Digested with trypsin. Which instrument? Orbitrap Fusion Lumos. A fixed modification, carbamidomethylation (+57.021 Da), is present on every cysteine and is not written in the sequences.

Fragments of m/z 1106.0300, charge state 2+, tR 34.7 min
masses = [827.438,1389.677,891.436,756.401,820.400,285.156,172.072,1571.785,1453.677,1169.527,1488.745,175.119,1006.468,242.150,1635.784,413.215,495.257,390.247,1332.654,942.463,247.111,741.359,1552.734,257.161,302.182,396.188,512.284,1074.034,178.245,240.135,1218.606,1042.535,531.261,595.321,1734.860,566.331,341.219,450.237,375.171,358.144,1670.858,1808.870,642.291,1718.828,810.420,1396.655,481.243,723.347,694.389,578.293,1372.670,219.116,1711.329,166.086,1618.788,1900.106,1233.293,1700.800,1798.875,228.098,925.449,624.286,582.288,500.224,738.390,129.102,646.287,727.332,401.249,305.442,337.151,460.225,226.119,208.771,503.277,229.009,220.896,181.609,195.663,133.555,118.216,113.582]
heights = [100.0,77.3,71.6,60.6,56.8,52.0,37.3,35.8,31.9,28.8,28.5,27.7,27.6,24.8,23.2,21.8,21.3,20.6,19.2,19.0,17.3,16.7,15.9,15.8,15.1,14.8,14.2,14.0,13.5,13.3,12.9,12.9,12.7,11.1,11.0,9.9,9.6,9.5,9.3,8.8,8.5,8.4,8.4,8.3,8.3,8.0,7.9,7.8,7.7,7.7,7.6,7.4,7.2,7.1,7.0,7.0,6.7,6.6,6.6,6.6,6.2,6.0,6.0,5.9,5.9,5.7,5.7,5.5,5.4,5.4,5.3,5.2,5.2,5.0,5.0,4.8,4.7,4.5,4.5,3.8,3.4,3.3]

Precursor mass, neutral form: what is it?
It is 2210.045 Da, since (m/z − 1.00728) × 2 gives that value.

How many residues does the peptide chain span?
20 amino acid residues.

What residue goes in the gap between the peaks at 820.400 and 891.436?
Measured gap 71.036 versus residue mass 71.037: a match to alanine (A).

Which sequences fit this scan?
GNLQVM[+15.9949]VGNLYDAPGM[+15.9949]ESKR, probability 99%

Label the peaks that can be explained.
  172.072 b2
  175.119 y1
  219.116 int(VM[+15.9949]-CO)
  226.119 int(APG)
  242.150 int(LQ)
  247.111 int(VM[+15.9949])
  257.161 a3
  285.156 b3
  341.219 int(LQV)
  375.171 int(QVM[+15.9949])
  390.247 y3
  396.188 b4-NH3
  413.215 b4
  495.257 b5-NH3
  512.284 b5
  595.321 b6-CH4SO
  642.291 b6-NH3
  646.287 int(PGM[+15.9949]ESK)
  694.389 b7-CH4SO
  723.347 y6
  741.359 b7-NH3
  756.401 y7-CH4SO
  820.400 y7
  827.438 y8-CH4SO
  891.436 y8
  942.463 y9-CH4SO
  1006.468 y9
  1042.535 b10
  1074.034 p-CH4SO++
  1169.527 y10
  1218.606 y11-CH4SO
  1332.654 y12-CH4SO
  1389.677 y13-CH4SO
  1396.655 y12
  1453.677 y13
  1488.745 y14-CH4SO
  1552.734 y14
  1635.784 y15-CH4SO
  1734.860 y16-CH4SO